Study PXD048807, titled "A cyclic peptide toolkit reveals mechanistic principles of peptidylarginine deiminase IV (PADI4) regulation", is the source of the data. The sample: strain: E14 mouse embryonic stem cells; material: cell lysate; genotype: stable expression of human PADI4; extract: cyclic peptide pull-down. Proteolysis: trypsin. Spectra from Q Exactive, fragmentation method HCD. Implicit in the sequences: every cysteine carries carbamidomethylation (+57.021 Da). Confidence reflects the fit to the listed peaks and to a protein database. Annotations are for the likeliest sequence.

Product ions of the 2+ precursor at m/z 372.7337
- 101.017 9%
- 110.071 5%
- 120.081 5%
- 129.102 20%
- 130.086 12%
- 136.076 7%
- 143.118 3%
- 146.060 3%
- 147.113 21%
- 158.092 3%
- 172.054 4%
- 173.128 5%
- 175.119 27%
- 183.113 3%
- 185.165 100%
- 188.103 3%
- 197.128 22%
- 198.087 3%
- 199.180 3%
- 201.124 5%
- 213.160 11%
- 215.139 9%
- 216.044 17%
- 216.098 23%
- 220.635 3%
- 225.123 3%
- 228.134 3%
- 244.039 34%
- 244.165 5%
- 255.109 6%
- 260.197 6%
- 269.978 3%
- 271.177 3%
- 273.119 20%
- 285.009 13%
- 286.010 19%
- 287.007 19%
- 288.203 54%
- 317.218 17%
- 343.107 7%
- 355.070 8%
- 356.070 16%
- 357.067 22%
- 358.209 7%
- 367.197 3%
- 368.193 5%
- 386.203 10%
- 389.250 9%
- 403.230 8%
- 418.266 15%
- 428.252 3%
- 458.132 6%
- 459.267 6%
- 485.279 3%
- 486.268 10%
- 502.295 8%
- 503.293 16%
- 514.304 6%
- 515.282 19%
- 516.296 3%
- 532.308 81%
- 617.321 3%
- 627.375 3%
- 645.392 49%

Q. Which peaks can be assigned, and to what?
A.
mz,ion
147.11,y1 +K
260.20,y2 +I
317.22,y3 +G
418.27,y4 +T
532.31,y5 +N
645.39,y6 +I
213.16,b2 +VI
428.25,b4 +NT
129.10,y1-H2O
130.09,y1-NH3
201.12,y4-NH3^2
514.30,y5-H2O
515.28,y5-NH3
185.17,a2
188.10,int. NT-CO
198.09,int. NT-H2O
216.10,int. NT
228.13,int. IN
255.11,int. NTG-H2O
273.12,int. NTG
386.20,int. INTG

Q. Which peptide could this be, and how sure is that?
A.
* VINTGIK (0.99)

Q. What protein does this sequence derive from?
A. RNA cytosine C(5)-methyltransferase NSUN2 (Nsun2, Q1HFZ0), residues 579 to 585.

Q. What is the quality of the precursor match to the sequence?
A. Theoretical m/z = 372.7343, thus error = -1.7 ppm.

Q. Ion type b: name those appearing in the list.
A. b2 and b4.